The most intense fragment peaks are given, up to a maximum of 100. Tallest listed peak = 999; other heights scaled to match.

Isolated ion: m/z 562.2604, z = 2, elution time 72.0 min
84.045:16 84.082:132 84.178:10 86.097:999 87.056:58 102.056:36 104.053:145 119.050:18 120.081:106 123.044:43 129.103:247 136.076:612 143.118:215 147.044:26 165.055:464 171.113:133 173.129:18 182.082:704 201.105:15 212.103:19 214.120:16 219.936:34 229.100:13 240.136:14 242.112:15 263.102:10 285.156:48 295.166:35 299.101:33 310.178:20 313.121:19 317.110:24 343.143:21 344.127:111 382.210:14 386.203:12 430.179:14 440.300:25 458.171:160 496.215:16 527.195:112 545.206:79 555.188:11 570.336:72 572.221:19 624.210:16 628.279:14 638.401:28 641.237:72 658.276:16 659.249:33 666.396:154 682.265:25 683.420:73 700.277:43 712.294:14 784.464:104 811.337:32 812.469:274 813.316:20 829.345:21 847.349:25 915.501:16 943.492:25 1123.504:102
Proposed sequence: AVNPMDNSLY
Reliability: 99%
PTMs: none; Chemical formula: C48H74N12O17S; Calculated mass: 1122.5016 Da; Matched intensity: 60%; Bond coverage: 6 of 9; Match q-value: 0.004; Residues the ladder does not order: A1-V2, M5-D6, N7-S8
Assigned peaks:
86.10 → immonium L/I
182.08 → y1
136.08 → immonium Y
143.12 → a2
458.17 → internal NPMD
104.05 → immonium M
171.11 → b2
344.13 → internal PMD
1123.50 → p
545.21 → internal PMDNS
87.06 → immonium N
285.16 → b3
295.17 → y2
299.10 → internal DNS-H2O
811.34 → b8-H2O
317.11 → internal DNS
829.35 → b8
343.14 → internal NPM
212.10 → internal NP
214.12 → internal VN
201.11 → internal PM-CO
628.28 → b6
382.21 → b4
229.10 → internal PM

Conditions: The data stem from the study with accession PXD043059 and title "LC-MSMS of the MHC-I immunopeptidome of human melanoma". Source species: Homo sapiens. Sample conditions: extract: MHC class I immunoprecipitated peptides. Peptides analyzed as is, no protease digest. The peptides were measured on orbitrap.